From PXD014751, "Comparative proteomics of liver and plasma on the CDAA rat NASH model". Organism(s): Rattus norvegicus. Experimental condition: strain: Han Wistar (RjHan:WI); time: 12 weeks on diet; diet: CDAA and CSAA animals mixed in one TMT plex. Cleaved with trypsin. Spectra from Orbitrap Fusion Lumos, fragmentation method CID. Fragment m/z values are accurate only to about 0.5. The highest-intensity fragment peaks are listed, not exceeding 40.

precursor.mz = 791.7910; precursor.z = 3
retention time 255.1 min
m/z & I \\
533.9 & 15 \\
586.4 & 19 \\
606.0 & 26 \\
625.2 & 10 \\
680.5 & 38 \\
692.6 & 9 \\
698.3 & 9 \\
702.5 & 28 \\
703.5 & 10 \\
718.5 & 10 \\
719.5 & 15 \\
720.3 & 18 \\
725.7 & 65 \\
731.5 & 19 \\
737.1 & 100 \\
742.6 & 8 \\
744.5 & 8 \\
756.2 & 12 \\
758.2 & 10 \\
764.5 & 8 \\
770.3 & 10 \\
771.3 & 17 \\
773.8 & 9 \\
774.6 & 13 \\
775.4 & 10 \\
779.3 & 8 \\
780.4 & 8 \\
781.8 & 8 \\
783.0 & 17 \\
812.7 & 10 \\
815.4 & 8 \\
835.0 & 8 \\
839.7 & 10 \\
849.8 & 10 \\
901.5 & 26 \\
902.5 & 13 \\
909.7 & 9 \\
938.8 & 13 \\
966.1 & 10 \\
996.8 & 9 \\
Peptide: [TMT6plex]-GVILNISSASGMLPVPLLTVY
Match confidence: 60%
Observed mass: 2372.351 Da
Labelled peaks:
  737.1 b13²⁺
  680.5 b12²⁺
  901.5 y8
  586.4 b10²⁺
  902.5 y8 isotope
  839.7 b6
  835.0 b15²⁺